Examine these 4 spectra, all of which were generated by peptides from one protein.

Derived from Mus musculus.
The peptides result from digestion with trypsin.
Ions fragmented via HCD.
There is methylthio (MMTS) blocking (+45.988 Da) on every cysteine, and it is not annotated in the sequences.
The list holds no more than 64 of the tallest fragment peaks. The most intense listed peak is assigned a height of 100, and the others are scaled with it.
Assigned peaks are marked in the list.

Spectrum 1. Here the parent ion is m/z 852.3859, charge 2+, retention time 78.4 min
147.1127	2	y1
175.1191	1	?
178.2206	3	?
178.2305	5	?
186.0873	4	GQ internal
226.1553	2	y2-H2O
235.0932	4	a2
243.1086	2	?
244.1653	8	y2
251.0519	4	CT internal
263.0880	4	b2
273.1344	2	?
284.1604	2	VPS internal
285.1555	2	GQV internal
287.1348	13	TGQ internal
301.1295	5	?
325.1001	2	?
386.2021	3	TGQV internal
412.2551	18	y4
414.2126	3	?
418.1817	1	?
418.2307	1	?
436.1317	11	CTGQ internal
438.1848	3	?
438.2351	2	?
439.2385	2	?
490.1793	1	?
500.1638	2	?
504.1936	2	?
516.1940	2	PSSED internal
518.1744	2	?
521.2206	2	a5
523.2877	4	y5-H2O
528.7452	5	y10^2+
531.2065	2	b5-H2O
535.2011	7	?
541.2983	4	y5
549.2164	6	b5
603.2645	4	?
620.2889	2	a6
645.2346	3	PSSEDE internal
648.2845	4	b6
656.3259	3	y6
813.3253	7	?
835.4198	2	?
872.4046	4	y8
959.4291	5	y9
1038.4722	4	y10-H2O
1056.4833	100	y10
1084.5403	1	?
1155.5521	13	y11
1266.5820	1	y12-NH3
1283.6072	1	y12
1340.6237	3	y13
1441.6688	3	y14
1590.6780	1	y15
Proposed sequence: ICTGQVPSSEDEPAPK (confidence 0.99)

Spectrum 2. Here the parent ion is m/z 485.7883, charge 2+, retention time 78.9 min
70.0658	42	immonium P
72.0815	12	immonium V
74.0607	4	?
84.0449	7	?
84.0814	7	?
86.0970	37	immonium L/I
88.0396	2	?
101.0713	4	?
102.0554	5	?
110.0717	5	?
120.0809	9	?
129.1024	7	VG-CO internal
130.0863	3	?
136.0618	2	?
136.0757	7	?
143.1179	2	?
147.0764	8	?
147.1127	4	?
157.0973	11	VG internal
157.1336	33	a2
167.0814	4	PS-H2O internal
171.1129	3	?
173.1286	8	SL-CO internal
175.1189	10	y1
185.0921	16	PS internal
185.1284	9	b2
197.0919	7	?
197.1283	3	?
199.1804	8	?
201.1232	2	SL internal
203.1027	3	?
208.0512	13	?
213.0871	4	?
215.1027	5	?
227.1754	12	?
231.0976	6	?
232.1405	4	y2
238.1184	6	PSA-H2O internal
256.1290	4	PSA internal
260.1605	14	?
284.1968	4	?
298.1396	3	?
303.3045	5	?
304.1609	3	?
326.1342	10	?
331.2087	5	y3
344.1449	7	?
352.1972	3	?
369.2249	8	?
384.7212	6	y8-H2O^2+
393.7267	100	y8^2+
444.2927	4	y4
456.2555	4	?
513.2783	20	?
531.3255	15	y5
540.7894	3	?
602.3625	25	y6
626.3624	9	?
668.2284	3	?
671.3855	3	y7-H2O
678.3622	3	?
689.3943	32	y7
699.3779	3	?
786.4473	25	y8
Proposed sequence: ALPSASLVGR (confidence 0.99)

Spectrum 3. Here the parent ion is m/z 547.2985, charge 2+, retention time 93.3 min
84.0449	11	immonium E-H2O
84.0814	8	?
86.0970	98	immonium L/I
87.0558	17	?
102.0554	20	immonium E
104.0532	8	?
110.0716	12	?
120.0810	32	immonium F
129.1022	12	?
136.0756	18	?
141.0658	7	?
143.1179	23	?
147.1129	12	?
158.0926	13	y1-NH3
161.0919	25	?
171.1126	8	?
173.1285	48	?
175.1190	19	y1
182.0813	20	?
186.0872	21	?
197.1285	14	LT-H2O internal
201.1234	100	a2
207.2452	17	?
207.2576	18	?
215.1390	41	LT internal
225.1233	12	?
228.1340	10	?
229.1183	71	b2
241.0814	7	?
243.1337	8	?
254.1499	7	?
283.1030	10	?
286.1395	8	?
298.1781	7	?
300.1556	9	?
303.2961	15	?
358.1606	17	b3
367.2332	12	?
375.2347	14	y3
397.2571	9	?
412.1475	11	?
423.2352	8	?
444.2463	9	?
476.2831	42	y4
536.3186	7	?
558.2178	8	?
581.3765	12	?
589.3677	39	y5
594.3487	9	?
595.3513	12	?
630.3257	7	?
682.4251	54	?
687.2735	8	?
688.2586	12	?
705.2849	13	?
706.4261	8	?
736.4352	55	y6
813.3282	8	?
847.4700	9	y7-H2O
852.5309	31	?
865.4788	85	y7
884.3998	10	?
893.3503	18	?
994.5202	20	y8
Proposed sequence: VEEFLTTVR (confidence 0.99)
Likely co-fragmented peptide: ELGITALHIK (2+, m/z 547.83): y1 147.1129, b2 243.1337, b3 300.1556, y3 397.2571, y5 581.3765, y6 682.4251, y8 852.5309

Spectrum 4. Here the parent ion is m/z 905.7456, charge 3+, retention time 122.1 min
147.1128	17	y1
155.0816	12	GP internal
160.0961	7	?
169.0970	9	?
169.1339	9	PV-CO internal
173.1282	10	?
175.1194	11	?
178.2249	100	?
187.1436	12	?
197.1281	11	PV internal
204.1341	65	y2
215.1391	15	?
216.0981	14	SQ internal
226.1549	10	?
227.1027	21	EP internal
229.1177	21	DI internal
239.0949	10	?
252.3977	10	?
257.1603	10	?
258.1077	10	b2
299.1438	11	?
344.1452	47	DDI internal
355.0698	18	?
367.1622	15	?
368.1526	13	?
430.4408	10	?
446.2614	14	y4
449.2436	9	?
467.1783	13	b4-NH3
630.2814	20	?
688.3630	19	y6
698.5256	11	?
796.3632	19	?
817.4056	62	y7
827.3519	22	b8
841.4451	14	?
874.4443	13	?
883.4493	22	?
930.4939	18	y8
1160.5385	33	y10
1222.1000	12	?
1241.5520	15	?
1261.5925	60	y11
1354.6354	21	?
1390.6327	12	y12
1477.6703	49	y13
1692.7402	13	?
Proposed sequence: QEPEASQGPVSQSETDDIENQLEGK (confidence 0.99)

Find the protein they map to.
Death-inducer obliterator 1 (Dido1, Q8C9B9).